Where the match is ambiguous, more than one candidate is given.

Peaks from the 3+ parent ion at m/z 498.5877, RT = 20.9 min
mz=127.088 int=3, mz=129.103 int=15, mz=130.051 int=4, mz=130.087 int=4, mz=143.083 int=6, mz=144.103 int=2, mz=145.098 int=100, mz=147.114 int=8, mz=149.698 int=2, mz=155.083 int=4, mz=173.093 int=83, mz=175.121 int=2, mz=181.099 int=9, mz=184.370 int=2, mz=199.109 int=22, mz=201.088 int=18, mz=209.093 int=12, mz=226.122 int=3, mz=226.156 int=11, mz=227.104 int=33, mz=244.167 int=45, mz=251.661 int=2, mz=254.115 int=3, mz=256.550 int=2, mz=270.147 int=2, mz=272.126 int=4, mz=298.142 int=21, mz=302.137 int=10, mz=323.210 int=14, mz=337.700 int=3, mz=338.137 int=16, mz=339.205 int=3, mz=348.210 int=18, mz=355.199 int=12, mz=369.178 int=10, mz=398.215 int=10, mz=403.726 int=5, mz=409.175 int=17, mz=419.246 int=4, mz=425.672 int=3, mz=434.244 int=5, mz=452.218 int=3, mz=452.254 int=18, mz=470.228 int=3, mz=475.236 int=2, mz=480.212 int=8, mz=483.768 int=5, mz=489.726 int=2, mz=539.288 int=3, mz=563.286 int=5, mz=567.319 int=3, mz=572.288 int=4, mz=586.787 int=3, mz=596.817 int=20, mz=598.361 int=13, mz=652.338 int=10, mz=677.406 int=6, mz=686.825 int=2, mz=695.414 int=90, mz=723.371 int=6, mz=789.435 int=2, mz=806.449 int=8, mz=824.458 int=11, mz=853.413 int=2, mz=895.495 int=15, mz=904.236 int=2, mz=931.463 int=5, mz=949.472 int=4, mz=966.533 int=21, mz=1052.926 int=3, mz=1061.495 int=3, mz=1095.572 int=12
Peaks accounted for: {"y1": 147.114, "y2": 244.167, "y5": 598.361, "y6": 695.414, "y6 2+": 348.210, "y7": 824.458, "y8": 895.495, "y9": 966.533, "y9 2+": 483.768, "y10": 1095.572, "y11 2+": 596.817, "y11 3+": 398.215, "b2": 173.093, "b3": 302.137, "y1-H2O": 129.103, "y1-NH3": 130.087, "y2-H2O": 226.156, "y3-H2O": 355.199, "y6-H2O": 677.406, "y6-H2O 2+": 339.205, "y7-H2O": 806.449, "y7-H2O 2+": 403.726, "y10-H2O 2+": 539.288, "y12-H2O 2+": 652.338, "b2-H2O": 155.083, "a2": 145.098, "int(AA)": 143.083, "int(EP-CO)": 199.109, "int(AE)": 201.088, "int(EP-H2O)": 209.093, "int(EP)": 227.104, "int(EAA-H2O)": 254.115, "int(EAA)": 272.126, "int(AEP)": 298.142, "int(PPK)": 323.210, "int(PEAA)": 369.178, "int(EPPK)": 452.254}
Suggested sequence: TAEPEAAEPPKEPK (99%)
Modifications: none
Chemical formula: C65H104N16O24
Calculated monoisotopic mass: 1492.7409 Da
Precursor error: +0.2 ppm
Cleavages seen: 10 of 13
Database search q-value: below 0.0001
Protein match: Lon protease homolog, mitochondrial (LOC113493795, A0A7E5VH18)
Protein's organism: Trichoplusia ni
Observed mass: 1492.741 Da

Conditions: The sample was taken from Trichoplusia ni. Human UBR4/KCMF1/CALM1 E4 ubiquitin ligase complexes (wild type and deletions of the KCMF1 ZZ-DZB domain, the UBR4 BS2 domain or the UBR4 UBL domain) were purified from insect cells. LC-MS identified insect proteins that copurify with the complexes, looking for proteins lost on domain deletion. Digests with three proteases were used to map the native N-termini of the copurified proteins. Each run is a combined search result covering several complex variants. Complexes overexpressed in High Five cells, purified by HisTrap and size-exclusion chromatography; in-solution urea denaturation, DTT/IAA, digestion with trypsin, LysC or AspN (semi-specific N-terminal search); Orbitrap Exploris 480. The sample: strain: High Five cells; material: purified recombinant human UBR4/KCMF1/CALM1 complex with copurified insect proteins; extract: HisTrap affinity and size-exclusion purification. Enzyme: trypsin. Spectra from Orbitrap Exploris 480, fragmentation method HCD.